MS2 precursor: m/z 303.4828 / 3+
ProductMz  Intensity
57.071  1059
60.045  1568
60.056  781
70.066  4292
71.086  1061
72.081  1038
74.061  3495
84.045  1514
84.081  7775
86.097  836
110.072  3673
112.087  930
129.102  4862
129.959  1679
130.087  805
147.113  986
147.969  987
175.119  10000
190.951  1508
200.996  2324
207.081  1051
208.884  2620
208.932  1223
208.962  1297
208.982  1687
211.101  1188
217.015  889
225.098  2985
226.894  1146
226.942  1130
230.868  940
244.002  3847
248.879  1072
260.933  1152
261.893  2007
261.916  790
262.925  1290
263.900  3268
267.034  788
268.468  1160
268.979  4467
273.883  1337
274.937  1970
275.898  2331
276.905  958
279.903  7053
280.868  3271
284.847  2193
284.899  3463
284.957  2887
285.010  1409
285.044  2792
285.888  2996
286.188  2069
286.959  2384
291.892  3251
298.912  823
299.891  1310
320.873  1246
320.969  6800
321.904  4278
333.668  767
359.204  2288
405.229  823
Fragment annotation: 60.05: a(1), 70.07: imm(P), 74.06: imm(T), 110.07: imm(H), 112.09: imm(R-NH3), 175.12: y(1), 225.10: b(2), 333.67: y(6)-H2O^2+, 359.20: y(3)
ID: SHSHTPSR, 0.75; else anything else, 0.25
Measured neutral mass: 907.427 Da

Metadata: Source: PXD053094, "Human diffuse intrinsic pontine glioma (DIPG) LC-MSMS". Sample species: Homo sapiens. Protein digestion was performed with trypsin. Mass spectrometer Q Exactive HF, fragmentation HCD.